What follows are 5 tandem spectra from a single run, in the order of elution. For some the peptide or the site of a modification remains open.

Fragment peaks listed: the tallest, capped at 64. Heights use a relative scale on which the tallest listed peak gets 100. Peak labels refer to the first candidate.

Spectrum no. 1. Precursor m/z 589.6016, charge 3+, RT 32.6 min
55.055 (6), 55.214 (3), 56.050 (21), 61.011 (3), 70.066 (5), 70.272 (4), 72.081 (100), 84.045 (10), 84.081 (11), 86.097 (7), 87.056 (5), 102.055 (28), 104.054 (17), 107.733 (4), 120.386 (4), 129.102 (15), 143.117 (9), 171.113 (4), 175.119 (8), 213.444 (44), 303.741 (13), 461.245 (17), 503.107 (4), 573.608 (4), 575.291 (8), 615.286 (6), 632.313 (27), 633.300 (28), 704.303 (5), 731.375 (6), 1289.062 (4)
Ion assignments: 72.081 -> imm(V), 84.045 -> imm(E-H2O), 84.081 -> imm(K-NH3), 87.056 -> imm(N), 102.055 -> imm(E), 104.054 -> imm(M), 143.117 -> internal AV-CO, 171.113 -> internal AV, 175.119 -> y1, 461.245 -> y4, 575.291 -> y5, 615.286 -> y6-NH3, 632.313 -> y6, 704.303 -> b6, 731.375 -> y7
Proposed peptide: KGEM[Oxidation]QNMEAVGNGQTR isolated at M+1
Match probability: 80%
Other candidates: KGEMQNM[Oxidation]EAVGNGQTR isolated at M+1 5%
Protein: Large ribosomal subunit assembly factor BipA (bipA, A0A3F3H0F6)

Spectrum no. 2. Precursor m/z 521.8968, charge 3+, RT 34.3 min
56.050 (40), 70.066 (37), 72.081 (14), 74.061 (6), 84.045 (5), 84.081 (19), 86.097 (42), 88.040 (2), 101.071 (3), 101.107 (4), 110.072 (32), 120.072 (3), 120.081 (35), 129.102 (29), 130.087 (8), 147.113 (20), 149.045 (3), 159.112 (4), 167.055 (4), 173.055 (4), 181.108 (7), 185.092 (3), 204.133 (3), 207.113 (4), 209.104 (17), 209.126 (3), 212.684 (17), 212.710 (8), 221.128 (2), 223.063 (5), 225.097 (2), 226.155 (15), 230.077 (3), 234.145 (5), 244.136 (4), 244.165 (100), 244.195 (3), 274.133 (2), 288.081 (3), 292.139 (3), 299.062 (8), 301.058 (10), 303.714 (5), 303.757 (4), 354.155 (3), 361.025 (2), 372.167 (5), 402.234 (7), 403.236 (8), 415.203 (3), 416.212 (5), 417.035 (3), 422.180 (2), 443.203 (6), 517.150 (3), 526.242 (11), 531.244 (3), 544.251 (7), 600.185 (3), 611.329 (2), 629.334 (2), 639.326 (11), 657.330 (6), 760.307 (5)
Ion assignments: 70.066 -> imm(P), 74.061 -> y1^2, 84.081 -> imm(K-NH3), 86.097 -> imm(L/I), 88.040 -> imm(D), 101.107 -> imm(K), 110.072 -> imm(H), 120.081 -> imm(F), 129.102 -> y1-H2O, 130.087 -> y1-NH3, 147.113 -> y1, 173.055 -> internal GD, 181.108 -> internal HA-CO, 207.113 -> a2, 209.104 -> internal HA, 225.097 -> internal SH, 226.155 -> y2-H2O, 230.077 -> internal GGD, 244.165 -> y2, 288.081 -> internal GDN[Deamidated], 354.155 -> b3-H2O, 372.167 -> b3, 416.212 -> y4, 443.203 -> b4, 526.242 -> b5-H2O, 531.244 -> y5, 544.251 -> b5, 639.326 -> b6-H2O, 657.330 -> b6, 760.307 -> y8
Proposed peptide: FSHATIM[Oxidation]GGDN[Deamidated]GDPK
Match probability: 90%
Precursor error: +0.9 ppm
Cleavages seen: 9 of 14
Protein: Uncharacterized protein (FTRO_0310020, A0A3F3H498)

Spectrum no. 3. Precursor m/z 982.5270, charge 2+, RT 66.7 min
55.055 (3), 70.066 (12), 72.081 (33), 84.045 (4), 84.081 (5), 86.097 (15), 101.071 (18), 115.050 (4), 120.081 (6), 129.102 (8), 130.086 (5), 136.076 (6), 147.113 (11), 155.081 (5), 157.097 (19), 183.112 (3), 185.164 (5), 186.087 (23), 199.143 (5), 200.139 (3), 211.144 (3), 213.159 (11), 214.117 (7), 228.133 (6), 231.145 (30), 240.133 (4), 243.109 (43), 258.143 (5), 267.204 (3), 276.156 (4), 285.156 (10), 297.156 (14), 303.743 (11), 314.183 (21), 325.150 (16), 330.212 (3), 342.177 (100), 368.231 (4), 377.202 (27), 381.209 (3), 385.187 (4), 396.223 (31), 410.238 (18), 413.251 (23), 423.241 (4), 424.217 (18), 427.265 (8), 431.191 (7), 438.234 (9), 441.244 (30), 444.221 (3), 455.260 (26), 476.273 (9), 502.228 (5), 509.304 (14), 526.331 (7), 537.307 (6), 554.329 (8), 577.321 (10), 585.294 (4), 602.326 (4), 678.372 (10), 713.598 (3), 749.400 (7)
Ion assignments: 72.081 -> imm(V), 84.045 -> imm(E-H2O), 84.081 -> imm(K-NH3), 86.097 -> imm(L/I), 101.071 -> imm(Q), 115.050 -> internal GG, 120.081 -> imm(F), 129.102 -> a2, 130.086 -> y1-NH3, 147.113 -> y1, 157.097 -> b2, 185.164 -> internal VL-CO, 186.087 -> internal GQ, 200.139 -> internal QV-CO, 213.159 -> internal VL, 214.117 -> b3, 228.133 -> internal QV, 243.109 -> internal GGQ, 258.143 -> y2-H2O, 276.156 -> y2, 285.156 -> internal GQV, 314.183 -> a4, 325.150 -> b4-NH3, 342.177 -> b4, 377.202 -> y3, 413.251 -> a5, 423.241 -> b5-H2O, 424.217 -> b5-NH3, 441.244 -> b5, 476.273 -> y4, 526.331 -> a6, 537.307 -> b6-NH3, 554.329 -> b6, 577.321 -> y5, 678.372 -> y6, 749.400 -> y7
Proposed peptide: VGGQVLFDDGLLATTVTEK isolated at M+1
Match probability: 99%
Cleavages seen: 12 of 18
Protein: Pyruvate kinase (FTRO_0020520, A0A3F3GXP2)

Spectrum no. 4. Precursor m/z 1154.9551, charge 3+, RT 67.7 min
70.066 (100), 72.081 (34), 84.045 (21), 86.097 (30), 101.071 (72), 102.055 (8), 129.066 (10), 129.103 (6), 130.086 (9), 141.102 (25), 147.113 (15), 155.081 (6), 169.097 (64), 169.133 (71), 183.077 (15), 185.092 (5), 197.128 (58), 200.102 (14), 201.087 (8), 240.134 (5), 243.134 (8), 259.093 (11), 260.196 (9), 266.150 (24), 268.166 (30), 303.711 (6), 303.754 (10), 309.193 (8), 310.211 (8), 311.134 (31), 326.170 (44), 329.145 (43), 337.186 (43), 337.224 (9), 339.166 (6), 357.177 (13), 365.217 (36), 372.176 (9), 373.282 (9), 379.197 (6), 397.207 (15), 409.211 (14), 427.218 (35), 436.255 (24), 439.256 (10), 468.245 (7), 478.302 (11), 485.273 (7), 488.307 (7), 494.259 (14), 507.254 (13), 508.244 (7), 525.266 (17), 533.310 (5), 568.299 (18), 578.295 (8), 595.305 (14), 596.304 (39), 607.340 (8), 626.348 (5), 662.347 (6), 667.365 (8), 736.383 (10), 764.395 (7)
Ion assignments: 70.066 -> imm(P), 72.081 -> imm(V), 84.045 -> imm(E-H2O), 86.097 -> imm(L/I), 101.071 -> imm(Q), 102.055 -> a1, 129.103 -> y1-H2O, 130.086 -> y1-NH3, 147.113 -> y1, 183.077 -> b2-H2O, 201.087 -> b2, 240.134 -> internal APA, 260.196 -> y2, 266.150 -> internal PAP, 268.166 -> internal PVA, 310.211 -> internal PVI, 311.134 -> b3-H2O, 326.170 -> internal EVP, 329.145 -> b3, 337.186 -> internal APAP, 357.177 -> internal TPSA, 365.217 -> internal PVAP, 372.176 -> internal IEE, 373.282 -> y3, 397.207 -> internal EVPA, 427.218 -> internal PVET, 436.255 -> internal PVAPA, 439.256 -> internal PVIE, 478.302 -> internal PAPVI, 488.307 -> y4, 494.259 -> internal PAPVE, 507.254 -> b5-H2O, 508.244 -> b5-NH3, 525.266 -> b5, 533.310 -> internal PVAPAP, 568.299 -> internal PVIEE, 578.295 -> b6-H2O, 595.305 -> internal PAPVET, 596.304 -> b6, 607.340 -> internal PAPVIE, 626.348 -> y12-H2O^2, 667.365 -> internal PVIEEV, 764.395 -> b8
Proposed peptide: EAQPVAPAPVIEEVPAPAPVETPSATPTNLDLIK isolated at M+1
Match probability: 90%
Cleavages seen: 9 of 33
Protein: Interacts with FtsZ and MinD (DivIVA) (R53137_KAKDMLNK_00544, A0ABM9MRQ7)

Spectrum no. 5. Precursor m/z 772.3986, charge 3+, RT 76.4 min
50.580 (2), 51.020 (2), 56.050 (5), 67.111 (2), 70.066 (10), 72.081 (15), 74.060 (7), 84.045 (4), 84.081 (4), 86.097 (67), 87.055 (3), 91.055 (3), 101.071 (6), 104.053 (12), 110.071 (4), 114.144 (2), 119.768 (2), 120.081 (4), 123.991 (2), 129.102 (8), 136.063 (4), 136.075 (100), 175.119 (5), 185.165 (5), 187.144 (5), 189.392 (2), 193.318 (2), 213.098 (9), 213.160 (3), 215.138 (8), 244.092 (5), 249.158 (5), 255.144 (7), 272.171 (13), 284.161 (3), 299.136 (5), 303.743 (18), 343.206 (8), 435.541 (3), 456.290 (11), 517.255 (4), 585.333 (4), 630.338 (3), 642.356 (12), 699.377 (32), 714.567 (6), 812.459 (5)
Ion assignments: 70.066 -> imm(P), 74.060 -> imm(T), 84.045 -> imm(E-H2O), 86.097 -> imm(L/I), 87.055 -> imm(N), 101.071 -> imm(Q), 104.053 -> imm(M), 136.075 -> imm(Y), 175.119 -> y1, 187.144 -> a2, 215.138 -> b2, 244.092 -> internal GGE, 255.144 -> y2-NH3, 272.171 -> y2, 284.161 -> b3-H2O, 343.206 -> y3, 456.290 -> y4, 517.255 -> b5, 585.333 -> y5, 630.338 -> b6, 642.356 -> y6, 699.377 -> y7, 812.459 -> y8
Proposed peptide: LTSSQILSNMTYYLGGELAPR isolated at M+1
Match probability: 99%
Cleavages seen: 11 of 20
Protein: HPr kinase/phosphorylase (hprK, A0A3F3H8E9)

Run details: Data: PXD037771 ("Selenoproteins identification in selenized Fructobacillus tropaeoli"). In terms of species, the sample is from Fructobacillus tropaeoli. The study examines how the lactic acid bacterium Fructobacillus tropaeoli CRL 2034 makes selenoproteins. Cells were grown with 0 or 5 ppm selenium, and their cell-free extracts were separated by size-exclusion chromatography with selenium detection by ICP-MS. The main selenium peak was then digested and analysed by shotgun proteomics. Sample conditions: strain: CRL 2034; material: cell-free extract; medium: MRSf; time: 24 h growth; extract: size-exclusion chromatography selenium peak fraction, trypsin digest. Digest: trypsin. Mass spectrometer: Q Exactive HF. Fragmentation method: HCD.